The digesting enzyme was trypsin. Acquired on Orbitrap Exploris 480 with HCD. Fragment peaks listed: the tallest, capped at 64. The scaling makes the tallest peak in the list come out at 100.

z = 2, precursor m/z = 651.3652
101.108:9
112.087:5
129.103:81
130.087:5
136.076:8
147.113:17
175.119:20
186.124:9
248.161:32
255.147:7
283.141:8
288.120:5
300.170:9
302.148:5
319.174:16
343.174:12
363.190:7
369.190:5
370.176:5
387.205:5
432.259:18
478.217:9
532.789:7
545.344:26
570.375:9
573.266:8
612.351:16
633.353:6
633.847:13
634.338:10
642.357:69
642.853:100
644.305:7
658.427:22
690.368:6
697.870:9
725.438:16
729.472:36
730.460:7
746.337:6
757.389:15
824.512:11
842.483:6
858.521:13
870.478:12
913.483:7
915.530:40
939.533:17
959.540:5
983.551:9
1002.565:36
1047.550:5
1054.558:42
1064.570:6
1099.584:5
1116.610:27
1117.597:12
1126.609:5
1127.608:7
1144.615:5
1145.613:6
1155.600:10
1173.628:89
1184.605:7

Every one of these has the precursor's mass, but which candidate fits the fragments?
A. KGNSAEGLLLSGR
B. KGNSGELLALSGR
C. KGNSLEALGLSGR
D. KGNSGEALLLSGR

D; KGNSGEALLLSGR.

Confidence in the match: 99%
Matched peaks: y1 175.119, y3 319.174, y4 432.259, y5 545.344, y6 658.427, y7 729.472, y8 858.521, y9 915.530, y10 1002.565, y11 1116.610, y12 1173.628, b2 186.124, b3 300.170, b4 387.205, b6 573.266, b7 644.305, b8 757.389, b9 870.478, b10 983.551, b12 1127.608, y3-NH3 302.148, y11-NH3 1099.584, y12-H2O 1155.600, b3-NH3 283.141, b4-H2O 369.190, b4-NH3 370.176, a1 101.108, a9 842.483, parent-H2O++ 642.357, parent-NH3++ 642.853, immonium R-NH3 112.087
Further peaks fit a co-eluting peptide: RADGIVLVDDTK (2+), giving y1 147.113, y2 248.161, b3 343.174, y3 363.190, y4 478.217, b6 612.351, y6 690.368, b7 725.438, b9 939.533, b10 1054.558, y11 1145.613